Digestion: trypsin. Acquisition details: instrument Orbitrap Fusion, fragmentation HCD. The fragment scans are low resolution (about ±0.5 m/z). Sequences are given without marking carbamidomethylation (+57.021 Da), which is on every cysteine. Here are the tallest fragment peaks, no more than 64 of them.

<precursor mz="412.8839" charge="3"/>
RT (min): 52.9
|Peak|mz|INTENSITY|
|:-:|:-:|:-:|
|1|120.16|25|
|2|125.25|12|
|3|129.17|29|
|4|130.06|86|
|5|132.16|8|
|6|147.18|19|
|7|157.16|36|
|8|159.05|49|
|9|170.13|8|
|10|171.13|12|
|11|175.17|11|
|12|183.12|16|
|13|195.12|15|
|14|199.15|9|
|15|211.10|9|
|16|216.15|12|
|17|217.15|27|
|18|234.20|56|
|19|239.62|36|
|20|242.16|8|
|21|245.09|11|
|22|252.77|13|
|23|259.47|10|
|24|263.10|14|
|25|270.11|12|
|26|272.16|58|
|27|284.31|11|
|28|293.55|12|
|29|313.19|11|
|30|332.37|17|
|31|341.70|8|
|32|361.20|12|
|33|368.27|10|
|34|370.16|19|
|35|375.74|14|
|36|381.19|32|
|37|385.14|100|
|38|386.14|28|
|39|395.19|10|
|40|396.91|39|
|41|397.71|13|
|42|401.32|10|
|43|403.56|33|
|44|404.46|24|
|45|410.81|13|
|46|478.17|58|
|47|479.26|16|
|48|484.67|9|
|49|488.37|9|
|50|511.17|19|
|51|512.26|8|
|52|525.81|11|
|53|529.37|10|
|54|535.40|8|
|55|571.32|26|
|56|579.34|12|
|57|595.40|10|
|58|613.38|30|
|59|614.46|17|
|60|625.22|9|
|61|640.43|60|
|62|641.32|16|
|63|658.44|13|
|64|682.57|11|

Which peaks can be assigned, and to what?
147.18,y1 +K
234.20,y2 +S
381.19,y3 +F
478.17,y4 +P
239.62,y4++
579.34,y5 +T
270.11,b2 +RI
385.14,b3 +D
571.32,b4 +W
658.44,b5 +S
216.15,y2-H2O
242.16,a2
129.17,a1 or y1-H2O
120.16,imm F
159.05,imm W
386.14,b3 isotope
479.26,y4 isotope

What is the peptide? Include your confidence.
RIDWSTPFSK - very strong